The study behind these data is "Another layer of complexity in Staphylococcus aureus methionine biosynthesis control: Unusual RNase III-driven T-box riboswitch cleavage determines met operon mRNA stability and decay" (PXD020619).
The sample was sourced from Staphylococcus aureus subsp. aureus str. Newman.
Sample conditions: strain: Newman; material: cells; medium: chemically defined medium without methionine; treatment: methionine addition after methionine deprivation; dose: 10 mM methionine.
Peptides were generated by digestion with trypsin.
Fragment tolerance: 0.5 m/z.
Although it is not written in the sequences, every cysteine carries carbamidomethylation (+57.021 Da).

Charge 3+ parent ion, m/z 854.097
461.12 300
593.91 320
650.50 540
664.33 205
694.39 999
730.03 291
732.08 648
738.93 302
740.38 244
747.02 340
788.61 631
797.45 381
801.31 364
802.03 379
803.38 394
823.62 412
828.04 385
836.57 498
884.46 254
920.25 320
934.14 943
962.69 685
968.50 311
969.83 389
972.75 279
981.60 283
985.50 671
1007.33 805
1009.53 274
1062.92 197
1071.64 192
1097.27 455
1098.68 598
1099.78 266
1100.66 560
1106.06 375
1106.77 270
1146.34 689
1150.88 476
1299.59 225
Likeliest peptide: SGSK[Label:13C(6)15N(2)]DFQDVVDLYIQYPDIVDK[Label:13C(6)15N(2)]
Confidence: 90%
Modified residues: a heavy SILAC label on K4 and a heavy SILAC label on K22 | Theoretical neutral mass: 2559.2715 Da | Share of listed intensity explained: 43% | Bond coverage: 8 of 21 | Organism: Staphylococcus aureus | Residues the ladder does not order: S1-K4, D5-V10, Q15-Y16, P17-V20, D21-K22
Assigned peaks: 593.91 b11²⁺, 650.50 b12²⁺, 694.39 y6, 732.08 b13²⁺, 740.38 b7-H2O, 788.61 b14²⁺, 934.14 b16²⁺, 985.50 y8, 1071.64 b10, 1097.27 y18²⁺, 1098.68 y9, 1099.78 y9 iso1, 1146.34 b20²⁺, 1299.59 b12